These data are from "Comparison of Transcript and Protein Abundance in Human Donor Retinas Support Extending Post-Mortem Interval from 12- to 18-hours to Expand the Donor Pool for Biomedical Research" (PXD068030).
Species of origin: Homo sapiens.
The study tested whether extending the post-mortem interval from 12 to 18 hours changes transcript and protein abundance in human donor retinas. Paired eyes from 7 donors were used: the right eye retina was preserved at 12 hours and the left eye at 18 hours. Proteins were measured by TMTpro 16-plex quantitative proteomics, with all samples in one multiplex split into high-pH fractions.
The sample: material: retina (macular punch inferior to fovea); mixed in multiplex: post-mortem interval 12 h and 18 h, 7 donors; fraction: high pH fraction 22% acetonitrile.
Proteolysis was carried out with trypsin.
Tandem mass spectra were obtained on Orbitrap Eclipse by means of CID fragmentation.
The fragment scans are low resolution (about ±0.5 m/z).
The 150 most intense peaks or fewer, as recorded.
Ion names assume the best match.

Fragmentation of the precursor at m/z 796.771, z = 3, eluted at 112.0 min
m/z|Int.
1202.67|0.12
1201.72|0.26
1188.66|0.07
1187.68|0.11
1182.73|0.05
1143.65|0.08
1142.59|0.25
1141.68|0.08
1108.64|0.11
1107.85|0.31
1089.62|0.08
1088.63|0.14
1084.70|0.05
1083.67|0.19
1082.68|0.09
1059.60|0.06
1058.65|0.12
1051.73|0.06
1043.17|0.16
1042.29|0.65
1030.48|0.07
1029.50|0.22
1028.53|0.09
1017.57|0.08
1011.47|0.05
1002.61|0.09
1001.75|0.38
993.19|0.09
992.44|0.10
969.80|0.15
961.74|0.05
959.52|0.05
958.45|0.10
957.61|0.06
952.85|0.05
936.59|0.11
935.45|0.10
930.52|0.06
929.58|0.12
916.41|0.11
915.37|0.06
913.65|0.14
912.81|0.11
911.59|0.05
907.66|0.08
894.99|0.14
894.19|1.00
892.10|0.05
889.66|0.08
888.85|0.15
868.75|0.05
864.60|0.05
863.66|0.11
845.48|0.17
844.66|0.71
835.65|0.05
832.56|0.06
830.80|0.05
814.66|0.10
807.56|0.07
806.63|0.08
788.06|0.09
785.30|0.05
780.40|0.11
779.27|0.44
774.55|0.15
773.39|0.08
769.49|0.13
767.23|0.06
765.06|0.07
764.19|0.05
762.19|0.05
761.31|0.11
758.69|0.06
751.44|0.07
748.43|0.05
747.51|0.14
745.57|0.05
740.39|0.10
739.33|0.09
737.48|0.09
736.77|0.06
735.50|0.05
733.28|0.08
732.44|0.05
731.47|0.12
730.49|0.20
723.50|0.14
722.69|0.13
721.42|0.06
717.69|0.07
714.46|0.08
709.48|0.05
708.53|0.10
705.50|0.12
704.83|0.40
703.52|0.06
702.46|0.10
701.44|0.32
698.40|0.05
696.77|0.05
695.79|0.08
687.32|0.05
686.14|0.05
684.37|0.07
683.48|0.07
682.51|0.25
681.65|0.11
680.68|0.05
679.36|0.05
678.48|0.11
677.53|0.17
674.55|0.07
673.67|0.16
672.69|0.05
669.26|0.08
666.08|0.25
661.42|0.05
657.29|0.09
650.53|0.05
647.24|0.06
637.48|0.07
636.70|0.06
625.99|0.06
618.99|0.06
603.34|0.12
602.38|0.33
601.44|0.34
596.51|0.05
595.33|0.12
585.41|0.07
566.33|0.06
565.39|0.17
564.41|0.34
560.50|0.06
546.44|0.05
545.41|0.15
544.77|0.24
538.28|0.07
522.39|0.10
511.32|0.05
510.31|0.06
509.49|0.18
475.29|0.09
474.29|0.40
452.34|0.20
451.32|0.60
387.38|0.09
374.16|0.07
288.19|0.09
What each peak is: 288.19 y2, 387.38 y3, 474.29 y4, 701.44 y6, 814.66 y7, 929.58 y8, 1058.65 y9, 1187.68 y10, 661.42 b3, 774.55 b4, 1017.57 b6, 1088.63 b7, 1201.72 b8, 601.44 b8 2+, 666.08 b9 2+, 730.49 b10 2+, 788.06 b11 2+, 844.66 b12 2+, 894.19 b13 2+, 1001.75 b15 2+, 1107.85 b17 2+, 1042.29 b16-H2O 2+, 475.29 y4 isotope, 702.46 y6 isotope, 930.52 y8 isotope, 1059.60 y9 isotope, 1089.62 b7 isotope, 1188.66 y10 isotope, 1202.67 b8 isotope
Possible identities:
1) [TMTpro]-LENLNEAIEEDIVQSVLR (fairly confident)
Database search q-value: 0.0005; Source protein: Wings apart-like protein homolog (WAPL, Q7Z5K2); Precursor neutral mass: 2387.291 Da; Order taken from the database: L1-N3, N5-E6